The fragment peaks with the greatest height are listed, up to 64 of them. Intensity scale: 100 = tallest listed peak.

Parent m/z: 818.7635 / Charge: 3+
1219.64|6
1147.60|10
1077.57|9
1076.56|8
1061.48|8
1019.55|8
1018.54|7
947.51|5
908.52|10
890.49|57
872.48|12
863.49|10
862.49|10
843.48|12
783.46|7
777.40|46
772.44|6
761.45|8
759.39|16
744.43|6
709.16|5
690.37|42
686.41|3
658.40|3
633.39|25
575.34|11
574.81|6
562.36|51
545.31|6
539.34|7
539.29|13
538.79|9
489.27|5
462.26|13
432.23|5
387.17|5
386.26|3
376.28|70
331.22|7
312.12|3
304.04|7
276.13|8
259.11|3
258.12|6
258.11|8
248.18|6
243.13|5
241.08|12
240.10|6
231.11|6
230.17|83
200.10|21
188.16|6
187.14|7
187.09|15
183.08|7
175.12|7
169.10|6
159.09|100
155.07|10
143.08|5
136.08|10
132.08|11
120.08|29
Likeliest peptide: (+229.16)-TMLDSLWAAAQEFQAWK(+229.16)
Confidence: fairly confident
Close rivals: none
Chemical formula: C108[13C]8H174N24[15N]2O30S
Theoretical neutral mass: 2453.2819 Da
Precursor error: -5.4 ppm
Bond coverage: 13 of 16
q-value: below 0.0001
Order taken from the database: A9-E12
Peak annotations:
* 159.09 = immonium W
* 230.17 = cleaved tag
* 376.28 = y1
* 890.49 = b6
* 562.36 = y2
* 777.40 = b5
* 690.37 = b4
* 120.08 = immonium F
* 633.39 = y3
* 200.10 = internal AQ
* 759.39 = b5-H2O
* 462.26 = b2
* 872.48 = b6-H2O
* 575.34 = b3
* 863.49 = a6 M+1
* 1147.60 = b8
* 908.52 = y5
* 862.49 = a6
* 1077.57 = b7 M+1
* 276.13 = internal FQ
* 1076.56 = b7
* 258.11 = internal QE
* 761.45 = y4
* 1019.55 = y6-H2O
* 331.22 = b1
* 744.43 = y4-NH3
* 258.12 = internal WA
* 1219.64 = y8-NH3
* 240.10 = internal QE-H2O
* 143.08 = internal AA

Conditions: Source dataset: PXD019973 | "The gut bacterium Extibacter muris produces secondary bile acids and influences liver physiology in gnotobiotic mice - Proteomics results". The sample under study is from Mus musculus. Sample details: material: liver. Digestion was done with trypsin. Spectra from Q Exactive HF.